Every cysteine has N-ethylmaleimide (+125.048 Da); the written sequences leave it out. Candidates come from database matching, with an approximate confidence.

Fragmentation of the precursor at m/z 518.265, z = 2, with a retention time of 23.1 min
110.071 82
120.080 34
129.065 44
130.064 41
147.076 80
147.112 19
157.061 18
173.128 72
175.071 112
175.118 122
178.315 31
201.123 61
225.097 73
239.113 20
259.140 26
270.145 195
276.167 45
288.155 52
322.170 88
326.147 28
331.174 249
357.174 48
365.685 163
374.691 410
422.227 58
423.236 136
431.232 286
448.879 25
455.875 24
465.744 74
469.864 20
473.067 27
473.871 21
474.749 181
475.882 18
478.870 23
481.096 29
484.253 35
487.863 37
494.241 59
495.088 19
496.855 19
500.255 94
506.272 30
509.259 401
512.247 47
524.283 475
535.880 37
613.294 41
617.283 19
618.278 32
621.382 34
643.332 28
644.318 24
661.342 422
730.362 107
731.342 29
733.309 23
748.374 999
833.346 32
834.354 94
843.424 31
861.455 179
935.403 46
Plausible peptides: {"SSISHTFTR": "65%", "SSLSHTFTR": "35%"}
The sequence fits with Ile and with Leu.
Peak annotations for the leading candidate: 110.071 imm(H); 120.080 imm(F); 147.076 a_2; 157.061 b_2-H2O; 173.128 int SI-CO; 175.071 b_2; 175.118 y_1; 201.123 int SI; 225.097 int SH; 239.113 int HT; 259.140 y_2-NH3; 270.145 b_3-H2O; 276.167 y_2; 288.155 b_3; 322.170 y_5-H2O^2+; 326.147 int SHT; 331.174 y_5^2+; 357.174 b_4-H2O; 365.685 y_6-H2O^2+; 374.691 y_6^2+; 422.227 y_7-H2O^2+; 423.236 y_3; 431.232 y_7^2+; 465.744 y_8-H2O^2+; 474.749 y_8^2+; 484.253 a_5; 494.241 b_5-H2O; 506.272 y_4-H2O; 509.259 parent-H2O^2+; 512.247 b_5; 524.283 y_4; 613.294 b_6; 643.332 y_5-H2O; 644.318 y_5-NH3; 661.342 y_5; 730.362 y_6-H2O; 731.342 y_6-NH3; 748.374 y_6; 861.455 y_7

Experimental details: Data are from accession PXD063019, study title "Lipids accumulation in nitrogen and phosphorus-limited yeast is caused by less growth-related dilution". Species in the dataset: Yarrowia lipolytica and Rhodotorula toruloides. Recorded for this sample: strain: IFO0880; material: cells; method: label-free data-dependent acquisition, Orbitrap Fusion Lumos. The peptides result from digestion with trypsin. Fragmented using HCD.